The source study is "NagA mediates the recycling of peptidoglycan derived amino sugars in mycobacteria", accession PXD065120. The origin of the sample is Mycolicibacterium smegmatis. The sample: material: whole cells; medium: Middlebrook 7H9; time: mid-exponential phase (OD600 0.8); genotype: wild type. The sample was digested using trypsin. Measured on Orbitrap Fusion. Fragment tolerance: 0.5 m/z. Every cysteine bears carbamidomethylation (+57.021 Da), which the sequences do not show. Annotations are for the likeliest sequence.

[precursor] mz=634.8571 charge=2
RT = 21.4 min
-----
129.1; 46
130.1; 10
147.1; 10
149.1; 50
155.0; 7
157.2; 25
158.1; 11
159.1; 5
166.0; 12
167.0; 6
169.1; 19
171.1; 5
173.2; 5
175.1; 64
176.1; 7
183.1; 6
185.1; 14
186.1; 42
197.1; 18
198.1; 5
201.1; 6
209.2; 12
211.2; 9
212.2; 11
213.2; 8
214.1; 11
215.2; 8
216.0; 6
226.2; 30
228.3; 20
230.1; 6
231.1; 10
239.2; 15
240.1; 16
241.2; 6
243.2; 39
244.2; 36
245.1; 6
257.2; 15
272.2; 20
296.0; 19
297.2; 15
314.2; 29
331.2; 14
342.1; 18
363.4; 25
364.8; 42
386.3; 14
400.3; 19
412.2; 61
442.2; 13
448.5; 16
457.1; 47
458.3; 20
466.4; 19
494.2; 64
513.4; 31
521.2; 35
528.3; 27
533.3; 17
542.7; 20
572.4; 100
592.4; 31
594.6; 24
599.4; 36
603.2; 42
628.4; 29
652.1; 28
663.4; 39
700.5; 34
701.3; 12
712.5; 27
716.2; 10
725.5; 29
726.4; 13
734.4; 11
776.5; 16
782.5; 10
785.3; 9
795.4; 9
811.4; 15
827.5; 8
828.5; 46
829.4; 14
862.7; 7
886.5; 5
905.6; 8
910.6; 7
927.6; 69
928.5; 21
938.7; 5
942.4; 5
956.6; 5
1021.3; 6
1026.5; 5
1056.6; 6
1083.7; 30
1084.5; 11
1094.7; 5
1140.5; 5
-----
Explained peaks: y1 at 175.1; y5 at 572.4; y6 at 700.5; y7 at 828.5; y8 at 927.6; y9 at 1026.5; y10 at 1083.7; b2 at 186.1; b3 at 243.2; b11 at 1094.7; y1-H2O at 157.2; y8-NH3 at 910.6; b2-NH3 at 169.1; b3-NH3 at 226.2; b8-H2O at 776.5; a4 at 314.2; y6+i at 701.3; y7+i at 829.4; y8+i at 928.5; y10+i at 1084.5
Best hit: GQGVVQKPNVSR
Assignment confidence: near certain, 99%
Calculated monoisotopic mass: 1267.6997 Da | Precursor error: -0.0 ppm | Organism: Mycolicibacterium smegmatis | Precursor neutral mass: 1267.700 Da | Stretches of unproven order: G1-Q2, P8-S11